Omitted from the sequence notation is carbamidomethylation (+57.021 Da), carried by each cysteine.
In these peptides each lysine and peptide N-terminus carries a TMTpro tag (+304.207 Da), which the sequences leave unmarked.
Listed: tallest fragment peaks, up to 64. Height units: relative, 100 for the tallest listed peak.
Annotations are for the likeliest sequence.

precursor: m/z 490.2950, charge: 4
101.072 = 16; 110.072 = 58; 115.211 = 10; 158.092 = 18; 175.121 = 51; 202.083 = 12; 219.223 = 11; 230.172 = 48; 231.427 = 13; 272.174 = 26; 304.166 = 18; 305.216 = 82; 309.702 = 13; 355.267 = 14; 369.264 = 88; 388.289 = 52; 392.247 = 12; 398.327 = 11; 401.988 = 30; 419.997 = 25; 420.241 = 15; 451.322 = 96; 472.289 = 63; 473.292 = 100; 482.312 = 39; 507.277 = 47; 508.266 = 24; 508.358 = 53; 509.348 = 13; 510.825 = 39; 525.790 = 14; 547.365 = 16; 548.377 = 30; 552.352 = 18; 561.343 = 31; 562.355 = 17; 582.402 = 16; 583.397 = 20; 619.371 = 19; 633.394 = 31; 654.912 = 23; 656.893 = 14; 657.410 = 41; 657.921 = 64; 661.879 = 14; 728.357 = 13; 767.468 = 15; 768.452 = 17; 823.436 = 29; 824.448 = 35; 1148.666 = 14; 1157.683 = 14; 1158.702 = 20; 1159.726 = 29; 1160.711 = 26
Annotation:
451.322 → y1
369.264 → b1++
482.312 → b3++
510.825 → b4++
561.343 → b5++
661.879 → b7++
619.371 → y3-NH3
101.072 → imm Q
305.216 → intact tag
Possible sequences:
1. KPEGTSNQGK - 99%
Modified residues: only the fixed ones; Calculated mass: 1957.1414 Da; Mass error: +4.8 ppm; Backbone bonds with an ion: 6 of 9; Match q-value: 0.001; From protein: Ribosome-binding protein 1 (Rrbp1, Q99PL5); Taxon: Mus musculus

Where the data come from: The sample material stems from Mus musculus. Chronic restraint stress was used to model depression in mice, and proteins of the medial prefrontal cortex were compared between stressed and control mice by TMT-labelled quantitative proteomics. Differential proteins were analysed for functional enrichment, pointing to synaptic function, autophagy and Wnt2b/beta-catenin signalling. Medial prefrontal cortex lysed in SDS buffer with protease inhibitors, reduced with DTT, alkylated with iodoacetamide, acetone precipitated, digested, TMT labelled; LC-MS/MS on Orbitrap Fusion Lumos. Experimental condition: material: medial prefrontal cortex. Protease used: trypsin. Instrument: Orbitrap Fusion Lumos.